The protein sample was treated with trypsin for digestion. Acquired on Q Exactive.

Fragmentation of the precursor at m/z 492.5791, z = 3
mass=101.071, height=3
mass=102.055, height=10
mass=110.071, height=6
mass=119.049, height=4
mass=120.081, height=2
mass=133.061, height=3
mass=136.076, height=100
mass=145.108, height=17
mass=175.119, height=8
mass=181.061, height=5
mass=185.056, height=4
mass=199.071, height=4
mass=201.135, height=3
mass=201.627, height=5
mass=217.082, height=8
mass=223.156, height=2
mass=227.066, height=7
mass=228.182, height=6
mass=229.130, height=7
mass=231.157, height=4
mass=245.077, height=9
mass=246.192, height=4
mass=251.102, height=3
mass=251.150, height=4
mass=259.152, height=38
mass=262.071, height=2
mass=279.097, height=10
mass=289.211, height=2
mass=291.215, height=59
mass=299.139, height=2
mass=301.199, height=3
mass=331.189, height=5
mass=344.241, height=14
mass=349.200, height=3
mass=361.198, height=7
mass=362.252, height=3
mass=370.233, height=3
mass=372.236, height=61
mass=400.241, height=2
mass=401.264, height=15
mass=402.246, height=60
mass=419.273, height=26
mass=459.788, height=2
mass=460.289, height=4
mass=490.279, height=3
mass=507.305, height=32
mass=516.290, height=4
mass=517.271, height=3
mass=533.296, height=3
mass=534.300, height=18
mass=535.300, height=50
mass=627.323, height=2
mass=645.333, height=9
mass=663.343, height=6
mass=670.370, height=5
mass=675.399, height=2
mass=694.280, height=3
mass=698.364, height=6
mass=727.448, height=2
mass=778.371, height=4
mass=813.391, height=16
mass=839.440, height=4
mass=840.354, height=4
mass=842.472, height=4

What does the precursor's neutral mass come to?
The value is 1474.715 Da, the product of (m/z − 1.00728) and 3.

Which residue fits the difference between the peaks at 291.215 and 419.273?
They sit 128.058 apart, and that matches glutamine (Q) (residue mass 128.059).

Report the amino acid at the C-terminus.
Lysine [K].

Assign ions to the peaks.
291.22: y1 +K(itraq4), 419.27: y2 +Q, 534.30: y3 +D, 663.34: y4 +E, 778.37: y5 +D, 259.15: b1 +(itraq4)-N, 372.24: b2 +L, 535.30: b3 +Y, 698.36: b4 +Y, 813.39: b5 +D, 401.26: y2-H2O, 402.25: y2-NH3, 201.63: y2-NH3^2+, 516.29: y3-H2O, 517.27: y3-NH3, 645.33: y4-H2O, 231.16: a1, 344.24: a2, 507.31: a3, 670.37: a4, 217.08: int. DE-CO, 227.07: int. DE-H2O, 245.08: int. DE, 251.10: int. YD-CO, 279.10: int. YD, 101.07: imm Q, 102.06: imm E, 136.08: imm Y, 145.11: tag ion

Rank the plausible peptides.
(itraq4)-NLYYDEDQK(itraq4) (99%)

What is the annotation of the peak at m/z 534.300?
The signal at m/z 534.300 is annotated y3: the last 3 residues (DQK), charge 1+.

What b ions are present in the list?
b1, b2, b3, b4 and b5.